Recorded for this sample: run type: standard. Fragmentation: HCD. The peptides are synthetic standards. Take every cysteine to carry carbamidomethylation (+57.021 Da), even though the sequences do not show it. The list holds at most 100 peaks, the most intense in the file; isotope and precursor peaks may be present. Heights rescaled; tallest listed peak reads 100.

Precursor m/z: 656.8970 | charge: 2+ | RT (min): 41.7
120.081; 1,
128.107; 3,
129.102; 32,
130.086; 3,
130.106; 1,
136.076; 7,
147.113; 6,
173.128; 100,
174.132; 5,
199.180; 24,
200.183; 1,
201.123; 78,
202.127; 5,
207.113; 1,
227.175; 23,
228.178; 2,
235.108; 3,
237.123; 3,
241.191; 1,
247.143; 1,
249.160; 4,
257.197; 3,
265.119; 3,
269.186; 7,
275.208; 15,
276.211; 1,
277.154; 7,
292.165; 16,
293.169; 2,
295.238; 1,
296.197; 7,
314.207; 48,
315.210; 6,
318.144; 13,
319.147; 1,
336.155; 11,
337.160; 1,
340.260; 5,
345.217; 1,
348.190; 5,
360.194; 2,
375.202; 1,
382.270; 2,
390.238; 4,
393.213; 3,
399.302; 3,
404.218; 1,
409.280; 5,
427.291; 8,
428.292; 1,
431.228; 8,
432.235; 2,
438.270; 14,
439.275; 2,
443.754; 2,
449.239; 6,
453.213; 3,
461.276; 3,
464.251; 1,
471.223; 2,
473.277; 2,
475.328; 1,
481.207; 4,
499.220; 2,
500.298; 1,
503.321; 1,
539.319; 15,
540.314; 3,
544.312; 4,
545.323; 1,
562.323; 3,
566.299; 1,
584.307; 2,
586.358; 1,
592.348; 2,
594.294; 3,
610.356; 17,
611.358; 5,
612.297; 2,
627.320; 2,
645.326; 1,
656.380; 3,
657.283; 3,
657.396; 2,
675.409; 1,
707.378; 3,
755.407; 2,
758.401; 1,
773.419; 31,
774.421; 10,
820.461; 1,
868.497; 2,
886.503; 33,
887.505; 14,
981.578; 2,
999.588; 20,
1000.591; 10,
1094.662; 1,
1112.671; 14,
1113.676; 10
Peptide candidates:
- SILLLYATYKK (secure, 99%)
Mods: none; Calculated mass: 1311.7802 Da; Cleavages seen: 9 of 10; Observed mass: 1311.779 Da; Stretches of unproven order: S1-I2
Identified fragments: 129.102 y1-H2O | 130.086 y1-NH3 | 130.106 y1-H2O isotope | 136.076 imm Y | 147.113 y1 | 173.128 a2 | 174.132 a2 isotope | 199.180 int. IL-CO | 200.183 int. IL-CO isotope | 201.123 b2 | 202.127 b2 isotope | 207.113 int. YA-CO | 227.175 int. IL | 228.178 int. IL isotope | 235.108 int. YA | 237.123 int. TY-CO | 249.160 int. LY-CO | 257.197 y2-H2O | 265.119 int. TY | 275.208 y2 | 276.211 y2 isotope | 277.154 int. LY | 292.165 int. YK | 293.169 int. YK isotope | 296.197 b3-H2O | 314.207 b3 | 315.210 b3 isotope | 318.144 int. YAT-H2O | 319.147 int. YAT-H2O isotope | 336.155 int. YAT | 337.160 int. YAT isotope | 340.260 int. ILL | 348.190 int. LYA | 375.202 int. TYK-H2O | 390.238 int. LLY | 393.213 int. TYK | 409.280 b4-H2O | 427.291 b4 | 428.292 b4 isotope | 438.270 y3 | 439.275 y3 isotope | 443.754 y7++ | 449.239 int. LYAT | 461.276 int. LLYA | 464.251 int. ATYK | 499.220 int. YATY | 500.298 y8++ | 503.321 int. LLLY | 539.319 y4 | 592.348 y5-H2O | 610.356 y5 | 611.358 y5 isotope | 755.407 y6-H2O | 773.419 y6 | 774.421 y6 isotope | 868.497 y7-H2O | 886.503 y7 | 887.505 y7 isotope | 981.578 y8-H2O | 999.588 y8 | 1000.591 y8 isotope | 1094.662 y9-H2O | 1112.671 y9 | 1113.676 y9 isotope